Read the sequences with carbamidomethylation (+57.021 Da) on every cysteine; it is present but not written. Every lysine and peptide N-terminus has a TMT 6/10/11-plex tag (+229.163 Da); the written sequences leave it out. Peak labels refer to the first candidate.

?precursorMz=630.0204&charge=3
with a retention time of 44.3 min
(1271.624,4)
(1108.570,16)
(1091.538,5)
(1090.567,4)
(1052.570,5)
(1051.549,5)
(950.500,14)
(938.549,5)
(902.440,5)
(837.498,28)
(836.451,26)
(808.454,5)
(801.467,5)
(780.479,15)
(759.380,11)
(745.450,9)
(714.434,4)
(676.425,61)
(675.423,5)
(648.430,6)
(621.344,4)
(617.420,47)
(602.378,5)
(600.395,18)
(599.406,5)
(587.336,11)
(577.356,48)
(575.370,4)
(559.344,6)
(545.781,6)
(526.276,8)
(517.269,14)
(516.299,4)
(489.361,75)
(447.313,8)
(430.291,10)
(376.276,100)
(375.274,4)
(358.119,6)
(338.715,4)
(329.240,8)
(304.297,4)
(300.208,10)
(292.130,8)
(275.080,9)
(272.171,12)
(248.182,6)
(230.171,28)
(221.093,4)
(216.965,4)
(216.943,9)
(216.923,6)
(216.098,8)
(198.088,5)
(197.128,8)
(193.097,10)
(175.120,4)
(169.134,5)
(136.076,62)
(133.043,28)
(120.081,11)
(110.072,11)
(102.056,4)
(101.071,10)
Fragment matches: 101.071 [immonium Q], 120.081 [immonium F], 133.043 [immonium C(cam)], 136.076 [immonium Y], 193.097 [int. GY-CO], 198.088 [int. NT-H2O], 216.098 [int. NT], 221.093 [int. GY], 230.171 [tag ion], 275.080 [int. CN], 292.130 [int. YQ], 329.240 [b1+], 376.276 [y1+], 430.291 [b2+], 489.361 [y2+], 559.344 [b3-H2O+], 577.356 [b3+], 599.406 [y3-H2O+], 600.395 [y3-NH3+], 617.420 [y3+], 648.430 [a4+], 676.425 [b4+], 780.479 [y4+], 836.451 [b5+], 837.498 [y5+], 938.549 [y6+], 950.500 [b6+], 1051.549 [b7+], 1090.567 [b8-H2O+], 1091.538 [b8-NH3+], 1108.570 [b8+], 1271.624 [b9+]
First choice: VTFVCNTGYQLK
Confidence in the match: 99%
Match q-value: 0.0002
Observed mass: 1887.039 Da

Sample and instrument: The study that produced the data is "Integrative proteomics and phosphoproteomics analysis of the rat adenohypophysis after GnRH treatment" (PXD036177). The analysed material came from Rattus norvegicus. Protein digestion was performed with trypsin. The spectra come from Q Exactive HF, and fragmentation was by HCD.